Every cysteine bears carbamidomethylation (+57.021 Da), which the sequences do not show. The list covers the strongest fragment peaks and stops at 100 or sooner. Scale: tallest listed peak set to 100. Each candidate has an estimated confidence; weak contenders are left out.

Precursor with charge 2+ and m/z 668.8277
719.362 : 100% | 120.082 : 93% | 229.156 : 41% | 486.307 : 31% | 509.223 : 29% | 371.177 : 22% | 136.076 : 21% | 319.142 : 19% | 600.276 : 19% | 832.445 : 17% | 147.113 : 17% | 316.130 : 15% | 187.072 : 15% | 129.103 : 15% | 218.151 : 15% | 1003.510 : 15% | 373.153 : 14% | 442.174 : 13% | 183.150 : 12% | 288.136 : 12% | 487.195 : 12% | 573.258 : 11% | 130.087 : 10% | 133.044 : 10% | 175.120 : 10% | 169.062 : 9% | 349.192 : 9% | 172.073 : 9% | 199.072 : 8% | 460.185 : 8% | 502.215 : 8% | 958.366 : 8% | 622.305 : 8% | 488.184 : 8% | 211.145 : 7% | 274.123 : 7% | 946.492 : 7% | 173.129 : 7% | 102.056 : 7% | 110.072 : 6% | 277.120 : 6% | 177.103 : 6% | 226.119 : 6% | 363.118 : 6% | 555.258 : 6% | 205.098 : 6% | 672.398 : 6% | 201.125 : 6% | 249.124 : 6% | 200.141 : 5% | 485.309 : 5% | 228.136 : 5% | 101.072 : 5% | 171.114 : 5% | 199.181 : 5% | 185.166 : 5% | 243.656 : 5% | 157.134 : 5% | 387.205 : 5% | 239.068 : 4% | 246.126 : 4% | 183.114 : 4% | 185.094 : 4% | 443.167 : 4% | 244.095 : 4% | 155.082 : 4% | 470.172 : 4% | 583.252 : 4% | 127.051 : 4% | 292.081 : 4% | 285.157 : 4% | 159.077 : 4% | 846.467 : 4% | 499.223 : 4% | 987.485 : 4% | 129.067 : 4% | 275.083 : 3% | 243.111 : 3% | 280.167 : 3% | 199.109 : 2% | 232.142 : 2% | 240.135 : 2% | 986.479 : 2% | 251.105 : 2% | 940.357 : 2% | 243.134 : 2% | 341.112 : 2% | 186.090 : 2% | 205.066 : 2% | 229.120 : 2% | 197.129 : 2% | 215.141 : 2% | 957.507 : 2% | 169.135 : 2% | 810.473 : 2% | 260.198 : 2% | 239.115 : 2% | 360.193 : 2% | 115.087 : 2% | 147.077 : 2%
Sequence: Q(+0.98)GFGNLPICMAK (prob. 99%)
Mods: deamidation on Q1; Elemental formula: C58H93N15O17S2; Mass error: +7.0 ppm; Bonds covered: 10 of 11; Precursor neutral mass: 1335.641 Da; Order not shown by the fragments: Q1-G2
Peak labels: 719.362 [y6], 120.082 [Imm-F], 509.223 [y4], 371.177 [internal PIC], 319.142 [internal FGN], 600.276 [b6-H2O], 832.445 [y7], 147.113 [y1], 316.130 [b3-H2O], 187.072 [b2], 129.103 [y1-H2O], 218.151 [y2], 1003.510 [y9], 373.153 [b4-H2O], 183.150 [internal LP-CO], 487.195 [b5-H2O], 573.258 [internal PICMA], 130.087 [y1-NH3], 133.044 [Imm-C(cam)], 169.062 [b2-H2O], 349.192 [y3], 172.073 [internal GN], 502.215 [internal PICM], 622.305 [y5], 488.184 [b5-NH3], 211.145 [internal LP], 274.123 [internal IC], 946.492 [y8], 102.056 [a1], 177.103 [internal GF-CO], 363.118 [internal CMA], 205.098 [internal GF], 201.125 [y2-NH3], 200.141 [y2-H2O], 228.136 [internal NL], 246.126 [internal IC-CO], 292.081 [internal CM], 285.157 [internal GNL], 159.077 [a2], 986.479 [y9-NH3]

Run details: The sample was obtained from Homo sapiens. Experimental condition: method: Q Exactive, LC-MS/MS. The protein sample was treated with trypsin for digestion. For these spectra the fragmentation method was HCD.